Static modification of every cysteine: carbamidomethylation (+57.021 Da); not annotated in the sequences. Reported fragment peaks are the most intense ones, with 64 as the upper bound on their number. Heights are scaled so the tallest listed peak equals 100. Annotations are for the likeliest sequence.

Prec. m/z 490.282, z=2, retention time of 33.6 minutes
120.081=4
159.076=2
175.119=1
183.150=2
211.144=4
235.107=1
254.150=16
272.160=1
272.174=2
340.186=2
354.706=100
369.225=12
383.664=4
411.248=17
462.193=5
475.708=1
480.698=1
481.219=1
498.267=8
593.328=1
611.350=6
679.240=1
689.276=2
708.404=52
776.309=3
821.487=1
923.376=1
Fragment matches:
b2+ 159.076
y1+ 175.119
int(LP-CO) 183.150
int(LP) 211.144
b3-H2O+ 254.150
b3+ 272.160
y2+ 272.174
int(PLE) 340.186
y6++ 354.706
y3+ 369.225
y7++ 411.248
y4+ 498.267
b6-H2O+ 593.328
y7+ 821.487
Best candidate: ASLPLEPPR
Confidence: very strong
Elemental formula: C44H74N12O13 | Theoretical neutral mass: 978.5498 Da | Matched intensity: 67% | Backbone bonds with an ion: 6 of 8

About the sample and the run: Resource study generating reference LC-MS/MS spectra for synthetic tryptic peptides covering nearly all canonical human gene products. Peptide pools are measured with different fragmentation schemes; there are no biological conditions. Conditions of this sample: run type: standard. Fragmentation | HCD. Material: synthetic peptides.